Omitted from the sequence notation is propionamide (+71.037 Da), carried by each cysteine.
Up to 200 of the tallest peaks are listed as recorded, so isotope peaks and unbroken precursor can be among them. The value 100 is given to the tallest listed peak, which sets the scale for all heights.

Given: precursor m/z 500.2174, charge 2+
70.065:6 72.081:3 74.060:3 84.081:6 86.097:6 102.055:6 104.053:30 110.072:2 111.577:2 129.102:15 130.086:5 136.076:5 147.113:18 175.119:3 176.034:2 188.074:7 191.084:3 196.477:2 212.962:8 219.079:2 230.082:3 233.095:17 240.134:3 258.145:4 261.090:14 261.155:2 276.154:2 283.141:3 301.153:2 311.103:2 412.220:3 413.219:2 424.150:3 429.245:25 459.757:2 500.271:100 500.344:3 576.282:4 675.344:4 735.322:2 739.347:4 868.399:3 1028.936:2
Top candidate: MEYM[Oxidation]PANK - very high, 99%
Mods: oxidation on M4
Chemical formula: C42H66N10O14S2
Calculated mass: 998.4201 Da
Precursor error: +0.1 ppm
Explained intensity: 49%
Bond coverage: 5 of 7
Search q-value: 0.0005
Taxon: Bos taurus
Observed mass: 998.420 Da
Order not shown by the fragments: M1-E2, P5-A6
Interpreted peaks:
70.07  P immonium
84.08  K-NH3 immonium
102.06  E immonium
104.05  M immonium
129.10  y(1)-H2O
130.09  y(1)-NH3
136.08  Y immonium
147.11  y(1)
233.10  a(2)
261.09  b(2)
261.16  y(2)
283.14  int PAN
412.22  y(4)-NH3
424.15  b(3)
429.25  y(4)
576.28  y(5)
675.34  y(6)-CH4SO
739.35  y(6)

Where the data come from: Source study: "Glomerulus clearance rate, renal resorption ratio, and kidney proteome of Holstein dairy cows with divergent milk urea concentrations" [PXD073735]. Sample origin: Bos taurus. Sample details: strain: German Holstein; material: kidney cortex and medulla; medium: total mixed ration, 15% crude protein. Protein cleavage by trypsin. The mass spectrometer was Q Exactive HF.